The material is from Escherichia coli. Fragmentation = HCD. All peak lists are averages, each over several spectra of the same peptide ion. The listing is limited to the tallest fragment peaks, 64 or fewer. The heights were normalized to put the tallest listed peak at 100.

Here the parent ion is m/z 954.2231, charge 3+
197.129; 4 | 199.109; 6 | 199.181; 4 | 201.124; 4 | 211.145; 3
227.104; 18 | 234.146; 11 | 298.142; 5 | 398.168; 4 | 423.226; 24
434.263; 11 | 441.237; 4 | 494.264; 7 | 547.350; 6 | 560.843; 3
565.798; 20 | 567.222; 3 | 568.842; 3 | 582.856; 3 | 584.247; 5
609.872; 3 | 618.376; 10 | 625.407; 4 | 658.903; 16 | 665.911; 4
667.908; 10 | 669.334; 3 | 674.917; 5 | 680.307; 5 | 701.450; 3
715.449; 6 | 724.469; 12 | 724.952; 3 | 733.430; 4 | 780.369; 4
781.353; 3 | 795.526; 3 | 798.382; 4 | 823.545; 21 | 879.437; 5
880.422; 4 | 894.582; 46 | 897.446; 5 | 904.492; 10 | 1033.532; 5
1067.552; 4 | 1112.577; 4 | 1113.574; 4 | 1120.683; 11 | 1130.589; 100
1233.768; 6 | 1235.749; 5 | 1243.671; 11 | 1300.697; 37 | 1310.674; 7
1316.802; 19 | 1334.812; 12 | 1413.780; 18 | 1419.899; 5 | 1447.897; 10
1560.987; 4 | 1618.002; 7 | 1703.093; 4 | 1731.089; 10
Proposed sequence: IRELLVVAPELTIIGLPEGNWITVSK
Confidence: confident
Mods: none
Monoisotopic mass: 2859.6474 Da
Explained intensity: 80%
Backbone bonds with an ion: 17 of 25
Matched peaks:
197.129; 4 ? | 199.109; 6 int(PE-CO) | 199.181; 4 ? | 201.124; 4 int(TV) | 211.145; 3 int(LP)
227.104; 18 int(PE) | 234.146; 11 y2+ | 298.142; 5 int(APE) | 398.168; 4 int(PEGN) | 423.226; 24 ?
434.263; 11 y4+ | 441.237; 4 int(PELT) | 494.264; 7 ? | 547.350; 6 y5+ | 560.843; 3 b10++
565.798; 20 y10++ | 567.222; 3 ? | 568.842; 3 ? | 582.856; 3 ? | 584.247; 5 int(PEGNW)
609.872; 3 ? | 618.376; 10 ? | 625.407; 4 b5+ | 658.903; 16 b12-H2O++ | 665.911; 4 ?
667.908; 10 b12++ | 669.334; 3 ? | 674.917; 5 ? | 680.307; 5 ? | 701.450; 3 ?
715.449; 6 b13-H2O++ | 724.469; 12 b6+ | 724.952; 3 ? | 733.430; 4 y6+ | 780.369; 4 ?
781.353; 3 ? | 795.526; 3 ? | 798.382; 4 ? | 823.545; 21 b7+ | 879.437; 5 ?
880.422; 4 ? | 894.582; 46 b8+ | 897.446; 5 ? | 904.492; 10 y8+ | 1033.532; 5 y9+
1067.552; 4 ? | 1112.577; 4 y10-H2O+ | 1113.574; 4 y10-NH3+ | 1120.683; 11 b10+ | 1130.589; 100 y10+
1233.768; 6 b11+ | 1235.749; 5 ? | 1243.671; 11 y11+ | 1300.697; 37 y12+ | 1310.674; 7 ?
1316.802; 19 b12-H2O+ | 1334.812; 12 b12+ | 1413.780; 18 y13+ | 1419.899; 5 a13+ | 1447.897; 10 b13+
1560.987; 4 b14+ | 1618.002; 7 b15+ | 1703.093; 4 a16+ | 1731.089; 10 b16+